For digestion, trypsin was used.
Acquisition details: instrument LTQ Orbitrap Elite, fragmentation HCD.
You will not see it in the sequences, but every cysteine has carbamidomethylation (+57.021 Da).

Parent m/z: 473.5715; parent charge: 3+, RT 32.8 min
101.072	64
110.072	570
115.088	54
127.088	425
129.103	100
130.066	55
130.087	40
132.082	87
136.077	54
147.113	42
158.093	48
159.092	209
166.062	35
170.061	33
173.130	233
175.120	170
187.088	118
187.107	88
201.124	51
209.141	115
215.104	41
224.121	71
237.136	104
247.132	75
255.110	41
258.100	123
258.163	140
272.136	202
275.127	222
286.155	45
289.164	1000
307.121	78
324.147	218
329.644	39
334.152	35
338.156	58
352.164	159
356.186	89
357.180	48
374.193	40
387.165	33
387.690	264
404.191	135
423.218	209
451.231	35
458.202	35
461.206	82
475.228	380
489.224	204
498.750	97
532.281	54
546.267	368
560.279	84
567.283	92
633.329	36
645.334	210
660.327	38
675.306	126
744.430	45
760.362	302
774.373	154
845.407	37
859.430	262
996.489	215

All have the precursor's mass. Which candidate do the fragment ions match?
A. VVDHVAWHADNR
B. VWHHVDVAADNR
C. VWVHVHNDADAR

The answer is B. How many b and y ions match? 6 for A, 16 for B and 4 for C.

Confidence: 99%
Fragment assignments: imm H (110.072); y1-NH3 (158.093); imm W (159.092); y1 (175.120); VD-CO internal (187.107); HV-CO internal (209.141); VD internal (215.104); HV internal (237.136); HH-CO internal (247.132); a2 (258.163); y2-NH3 (272.136); HH internal (275.127); b2 (286.155); y2 (289.164); WH internal (324.147); HVD internal (352.164); DVAA internal (357.180); HHV internal (374.193); y3-NH3 (387.165); b6²⁺ (387.690); y3 (404.191); b3 (423.218); HVDV internal (451.231); y4-NH3 (458.202); WHH internal (461.206); y4 (475.228); HHVD internal (489.224); y9²⁺ (498.750); a4 (532.281); y5 (546.267); b4 (560.279); y10²⁺ (567.283); y6 (645.334); y7 (760.362); b6 (774.373); y8 (859.430); y9 (996.489)